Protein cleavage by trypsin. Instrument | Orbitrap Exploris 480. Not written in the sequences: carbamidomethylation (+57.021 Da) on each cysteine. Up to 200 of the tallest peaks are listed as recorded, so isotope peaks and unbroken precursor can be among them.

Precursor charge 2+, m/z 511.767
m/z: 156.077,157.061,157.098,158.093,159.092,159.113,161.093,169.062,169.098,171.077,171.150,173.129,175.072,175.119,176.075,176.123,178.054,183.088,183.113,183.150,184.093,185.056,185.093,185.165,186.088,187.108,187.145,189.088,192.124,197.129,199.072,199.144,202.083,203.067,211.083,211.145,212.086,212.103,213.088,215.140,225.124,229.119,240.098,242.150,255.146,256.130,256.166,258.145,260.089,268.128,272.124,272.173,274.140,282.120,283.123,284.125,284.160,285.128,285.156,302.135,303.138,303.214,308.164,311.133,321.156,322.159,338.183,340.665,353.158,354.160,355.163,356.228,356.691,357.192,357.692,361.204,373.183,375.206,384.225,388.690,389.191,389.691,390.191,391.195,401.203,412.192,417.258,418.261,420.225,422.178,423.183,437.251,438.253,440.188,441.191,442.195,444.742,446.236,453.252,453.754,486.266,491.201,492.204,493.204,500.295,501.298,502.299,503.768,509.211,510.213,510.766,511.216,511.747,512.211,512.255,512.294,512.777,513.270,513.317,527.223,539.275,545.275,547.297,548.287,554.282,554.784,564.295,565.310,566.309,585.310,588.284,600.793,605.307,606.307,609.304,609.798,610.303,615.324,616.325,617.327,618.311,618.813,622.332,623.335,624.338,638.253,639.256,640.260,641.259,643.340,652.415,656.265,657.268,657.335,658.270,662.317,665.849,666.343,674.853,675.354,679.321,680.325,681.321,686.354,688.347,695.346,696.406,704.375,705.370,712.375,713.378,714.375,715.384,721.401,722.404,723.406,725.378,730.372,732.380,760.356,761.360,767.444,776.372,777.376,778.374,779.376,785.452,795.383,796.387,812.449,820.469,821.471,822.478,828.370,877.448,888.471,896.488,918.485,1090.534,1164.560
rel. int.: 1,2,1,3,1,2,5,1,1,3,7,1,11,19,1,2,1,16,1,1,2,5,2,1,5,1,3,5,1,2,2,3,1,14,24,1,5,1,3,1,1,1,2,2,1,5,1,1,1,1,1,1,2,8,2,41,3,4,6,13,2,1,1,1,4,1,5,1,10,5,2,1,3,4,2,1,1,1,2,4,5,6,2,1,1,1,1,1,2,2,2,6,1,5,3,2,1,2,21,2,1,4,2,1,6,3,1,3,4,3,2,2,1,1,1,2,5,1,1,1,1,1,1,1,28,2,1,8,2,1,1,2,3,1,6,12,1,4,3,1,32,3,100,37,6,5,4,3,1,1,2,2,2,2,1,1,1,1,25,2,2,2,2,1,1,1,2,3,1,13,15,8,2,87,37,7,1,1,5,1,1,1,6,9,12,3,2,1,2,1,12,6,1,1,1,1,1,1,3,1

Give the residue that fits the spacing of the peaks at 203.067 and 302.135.
Taking the difference yields 99.068, in agreement with valine (V), residue mass 99.068.

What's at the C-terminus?
R (arginine).

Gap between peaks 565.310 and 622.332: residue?
gap=57.022; residue=glycine (G); residue mass=57.021

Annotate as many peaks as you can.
[(175.119, "y1"), (338.183, "y2"), (437.251, "y3"), (565.310, "y4"), (622.332, "y5"), (721.401, "y6"), (361.204, "y6++"), (820.469, "y7"), (203.067, "b2"), (302.135, "b3"), (401.203, "b4"), (158.093, "y1-NH3"), (321.156, "y2-NH3"), (420.225, "y3-NH3"), (547.297, "y4-H2O"), (548.287, "y4-NH3"), (605.307, "y5-NH3"), (704.375, "y6-NH3"), (185.056, "b2-H2O"), (284.125, "b3-H2O"), (175.072, "a2"), (274.140, "a3"), (157.098, "int(VG)"), (159.113, "int(SV-CO)"), (169.098, "int(SV-H2O)"), (171.150, "int(VV-CO)"), (186.088, "int(GQ)"), (187.108, "int(SV)"), (199.144, "int(VV)"), (256.166, "int(VVG)"), (285.156, "int(VGQ)"), (384.225, "int(VVGQ)"), (391.195, "int(QVY)"), (176.075, "a2 13C"), (176.123, "y1 13C"), (285.128, "b3-H2O 13C"), (303.138, "b3 13C"), (322.159, "y2-NH3 13C"), (438.253, "y3 13C"), (566.309, "y4 13C"), (606.307, "y5-NH3 13C"), (623.335, "y5 13C"), (624.338, "y5 13C2"), (722.404, "y6 13C"), (723.406, "y6 13C2"), (821.471, "y7 13C"), (822.478, "y7 13C2")]

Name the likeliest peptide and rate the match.
DSVVGQVYR
Assignment confidence: high

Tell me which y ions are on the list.
y1, y2, y3, y4, y5, y6 and y7.

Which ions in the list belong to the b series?
b2, b3 and b4.

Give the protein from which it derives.
magnesium chelatase (CHLRE_07g325500v5, A8I7P5), residues 806 to 814 (not unique: other genes encoding it, 1).